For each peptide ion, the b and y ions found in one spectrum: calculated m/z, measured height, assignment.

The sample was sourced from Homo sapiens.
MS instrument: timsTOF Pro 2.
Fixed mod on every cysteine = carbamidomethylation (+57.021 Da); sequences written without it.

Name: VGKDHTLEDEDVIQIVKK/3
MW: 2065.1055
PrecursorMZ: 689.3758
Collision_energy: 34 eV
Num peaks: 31
374.276 236 y3
376.208 572 b7^2
400.219 411 b4
440.730 349 b8^2
487.360 245 y4
498.243 299 b9^2
536.324 396 y9^2
537.278 122 b5
562.765 371 b10^2
615.419 119 y5
620.278 449 b11^2
638.326 330 b6
669.812 292 b12^2
714.901 236 y12^2
726.354 295 b13^2
728.503 999 y6
765.425 286 y13^2
790.384 361 b14^2
827.571 166 y7
846.926 336 b15^2
891.468 245 y15^2
942.598 245 y8
984.026 163 y17^2
995.479 302 b9
1071.641 289 y9
1124.522 195 b10
1186.668 437 y10
1239.549 339 b11
1338.617 330 b12
1529.842 289 y13
1579.760 97 b14

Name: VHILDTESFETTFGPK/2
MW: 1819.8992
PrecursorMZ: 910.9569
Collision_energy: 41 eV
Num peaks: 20
237.135 836 b2
301.187 999 y3
350.219 931 b3
448.255 924 y4
463.303 530 b4
549.303 387 y5
578.330 449 b5
650.351 564 y6
679.377 476 b6
779.393 537 y7
808.420 666 b7
895.452 890 b8
1013.494 591 y9
1042.520 578 b9
1142.536 374 y10
1171.563 482 b10
1243.584 496 y11
1358.611 571 y12
1471.695 679 y13
1584.779 734 y14

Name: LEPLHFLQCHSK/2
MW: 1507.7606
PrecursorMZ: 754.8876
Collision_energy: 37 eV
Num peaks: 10
371.204 999 y3
453.271 728 b4
531.234 84 y4
590.330 859 b5
659.293 719 y5
737.398 681 b6
772.377 803 y6
919.445 616 y7
1056.504 878 y8
1138.571 280 b9

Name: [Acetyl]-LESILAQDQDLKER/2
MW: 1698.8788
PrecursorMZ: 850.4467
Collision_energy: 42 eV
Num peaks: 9
372.177 550 b3
485.261 831 b4
545.341 523 y4
598.345 583 b5
669.382 644 b6
1031.512 999 y8
1102.549 550 y9
1215.633 650 y10
1328.717 516 y11

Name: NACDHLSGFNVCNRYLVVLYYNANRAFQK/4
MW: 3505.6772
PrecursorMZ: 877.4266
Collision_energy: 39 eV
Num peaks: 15
461.145 783 b4
556.286 481 y9^2
598.204 791 b5
711.288 503 b6
798.320 244 b7
834.458 144 y7
931.502 539 y15^2
948.501 374 y8
1010.959 683 b17^2
1060.494 999 b18^2
1111.564 359 y9
1117.036 941 b19^2
1198.567 905 b20^2
1274.628 446 y10
1280.099 395 b21^2

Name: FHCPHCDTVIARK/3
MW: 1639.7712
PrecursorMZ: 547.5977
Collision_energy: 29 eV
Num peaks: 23
285.135 381 b2
340.142 275 b5^2
374.251 142 y3
420.157 332 b6^2
445.165 131 b3
477.671 414 b7^2
481.758 278 y8^2
487.335 199 y4
528.195 204 b8^2
550.287 522 y9^2
577.729 237 b9^2
586.404 261 y5
598.814 436 y10^2
634.271 256 b10^2
678.829 999 y11^2
679.277 188 b5
687.451 408 y6
747.359 30 y12^2
802.478 242 y7
839.308 150 b6
962.509 261 y8
1099.568 128 y9
1196.620 144 y10

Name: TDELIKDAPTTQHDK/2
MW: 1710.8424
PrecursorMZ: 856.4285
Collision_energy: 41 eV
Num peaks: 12
346.124 710 b3
459.209 984 b4
527.257 999 y4
572.293 222 b5
815.415 518 b7
826.405 755 y7
886.452 555 b8
897.442 562 y8
1012.469 548 y9
1140.564 348 y10
1253.648 533 y11
1313.658 577 b12

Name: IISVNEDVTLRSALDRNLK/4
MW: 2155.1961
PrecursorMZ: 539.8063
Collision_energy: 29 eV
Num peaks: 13
260.197 409 y2
374.240 746 y3
530.341 655 y4
536.815 551 y9^2
643.881 739 y11^2
645.368 467 y5
693.415 733 y12^2
750.928 532 y13^2
815.450 460 y14^2
872.471 999 y15^2
922.005 558 y16^2
965.521 811 y17^2
1398.759 58 b13

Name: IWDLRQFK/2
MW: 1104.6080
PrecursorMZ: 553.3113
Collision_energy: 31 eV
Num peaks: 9
294.181 207 y2
300.171 227 b2
415.198 411 b3
578.341 74 y4
691.425 458 y5
806.452 892 y6
812.441 144 b6
959.510 184 b7
992.531 999 y7

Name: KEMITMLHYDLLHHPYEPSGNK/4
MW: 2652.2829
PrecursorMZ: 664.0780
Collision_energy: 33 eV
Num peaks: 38
258.145 556 b2
318.177 662 y3
405.209 390 y4
446.214 686 y8^2
492.754 698 b8^2
502.262 662 y5
502.269 207 b4
514.743 999 y9^2
574.286 266 b9^2
583.273 615 y10^2
603.317 491 b5
631.305 561 y6
631.799 438 b10^2
688.341 668 b11^2
696.357 414 y12^2
734.358 461 b6
744.883 414 b12^2
753.870 567 y13^2
794.368 266 y7
813.413 851 b13^2
835.402 620 y14^2
847.442 408 b7
881.942 780 b14^2
891.421 745 y8
903.932 485 y15^2
930.468 426 b15^2
960.474 550 y16^2
984.501 538 b8
1025.994 526 y17^2
1028.480 118 y9
1076.518 615 y18^2
1076.521 520 b17^2
1133.060 627 y19^2
1147.564 615 b9
1168.564 378 b19^2
1198.580 561 y20^2
1262.591 242 b10
1625.818 266 b13

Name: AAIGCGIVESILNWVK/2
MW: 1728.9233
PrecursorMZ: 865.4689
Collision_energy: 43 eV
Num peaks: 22
246.181 448 y2
313.187 423 b4
432.261 817 y3
473.218 580 b5
530.239 713 b6
546.303 514 y4
643.323 609 b7
659.388 713 y5
742.392 402 b8
772.472 402 y6
859.504 821 y7
871.434 340 b9
958.466 357 b10
988.546 833 y8
1087.615 999 y9
1184.634 365 b12
1200.699 522 y10
1257.720 282 y11
1298.677 369 b13
1417.751 315 y12
1474.772 228 y13
1583.825 91 b15

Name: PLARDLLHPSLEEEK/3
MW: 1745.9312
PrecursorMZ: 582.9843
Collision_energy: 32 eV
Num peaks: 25
276.155 380 y2
277.158 547 b5^2
324.166 364 y5^2
405.198 436 y3
416.208 847 y7^2
458.772 440 b8^2
484.738 471 y8^2
534.241 132 y4
553.309 420 b5
597.822 539 y10^2
607.356 483 b11^2
647.325 272 y5
666.393 376 b6
671.878 412 b12^2
733.386 460 y12^2
734.357 963 y6
736.399 639 b13^2
768.904 532 y13^2
779.477 999 b7
800.920 719 b14^2
825.446 316 y14^2
831.409 671 y7
916.536 539 b8
968.468 244 y8
1100.621 260 b10